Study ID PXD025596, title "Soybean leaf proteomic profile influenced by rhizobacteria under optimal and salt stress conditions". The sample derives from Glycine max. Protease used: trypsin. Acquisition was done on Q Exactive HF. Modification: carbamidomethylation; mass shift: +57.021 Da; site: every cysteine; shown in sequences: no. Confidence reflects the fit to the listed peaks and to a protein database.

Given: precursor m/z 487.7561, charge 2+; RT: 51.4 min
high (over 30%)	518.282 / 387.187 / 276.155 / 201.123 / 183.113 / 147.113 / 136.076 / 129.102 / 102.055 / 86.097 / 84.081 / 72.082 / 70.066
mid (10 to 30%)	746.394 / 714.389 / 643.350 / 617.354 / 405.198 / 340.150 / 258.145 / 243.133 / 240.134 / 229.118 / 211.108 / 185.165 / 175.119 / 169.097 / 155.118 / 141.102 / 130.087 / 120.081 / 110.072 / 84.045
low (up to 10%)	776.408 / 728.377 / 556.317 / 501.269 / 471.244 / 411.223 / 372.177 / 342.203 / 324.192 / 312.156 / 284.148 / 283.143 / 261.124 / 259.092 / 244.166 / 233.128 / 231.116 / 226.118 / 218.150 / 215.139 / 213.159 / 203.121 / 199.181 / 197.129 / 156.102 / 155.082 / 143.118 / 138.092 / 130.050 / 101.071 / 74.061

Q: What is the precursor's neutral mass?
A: From (m/z − 1.00728) × 2 we get 973.498 Da.

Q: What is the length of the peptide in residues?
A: 8 amino acid residues.

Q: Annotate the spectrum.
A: 147.113 is y(1) +K | 276.155 is y(2) +E | 405.198 is y(3) +E | 518.282 is y(4) +I | 617.354 is y(5) +V | 746.394 is y(6) +E | 229.118 is b(2) +EV | 129.102 is y(1)-H2O | 130.087 is y(1)-NH3 | 258.145 is y(2)-H2O | 387.187 is y(3)-H2O | 728.377 is y(6)-H2O | 211.108 is b(2)-H2O | 340.150 is b(3)-H2O | 102.055 is a(1) | 201.123 is a(2) | 185.165 is internal-VI-CO | 213.159 is internal-VI | 215.139 is internal-IE-CO | 243.133 is internal-IE | 259.092 is internal-EE | 324.192 is internal-EVI-H2O | 342.203 is internal-EVI | 372.177 is internal-IEE | 471.244 is internal-EVIE | 72.082 is imm. V | 84.045 is imm. E-H2O | 84.081 is imm. K-NH3 | 86.097 is imm. L/I

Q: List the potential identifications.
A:
1. EVEVIEEK, 99%